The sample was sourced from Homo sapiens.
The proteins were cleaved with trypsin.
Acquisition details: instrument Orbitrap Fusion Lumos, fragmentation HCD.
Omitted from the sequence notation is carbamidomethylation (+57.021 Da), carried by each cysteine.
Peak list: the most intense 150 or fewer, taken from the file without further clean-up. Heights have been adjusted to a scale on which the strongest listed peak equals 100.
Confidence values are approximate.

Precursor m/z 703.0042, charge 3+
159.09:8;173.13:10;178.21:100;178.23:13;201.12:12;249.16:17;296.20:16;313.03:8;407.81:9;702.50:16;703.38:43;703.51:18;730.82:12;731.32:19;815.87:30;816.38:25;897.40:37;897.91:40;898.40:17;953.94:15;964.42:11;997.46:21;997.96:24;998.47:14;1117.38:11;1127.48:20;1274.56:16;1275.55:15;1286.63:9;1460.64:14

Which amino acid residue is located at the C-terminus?
Residue: arginine (R).

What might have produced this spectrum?
LSIYGIWFYDKEECQR 99%

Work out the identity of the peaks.
159.09 -> W immonium, 173.13 -> a2, 201.12 -> b2, 296.20 -> b3-H2O, 730.82 -> y10^2, 731.32 -> y10^2 iso1, 815.87 -> y12^2, 816.38 -> y12^2 iso1, 897.40 -> y13^2, 897.91 -> y13^2 iso1, 953.94 -> y14^2, 964.42 -> y7, 997.46 -> y15^2, 997.96 -> y15^2 iso1, 1127.48 -> y8, 1274.56 -> y9, 1460.64 -> y10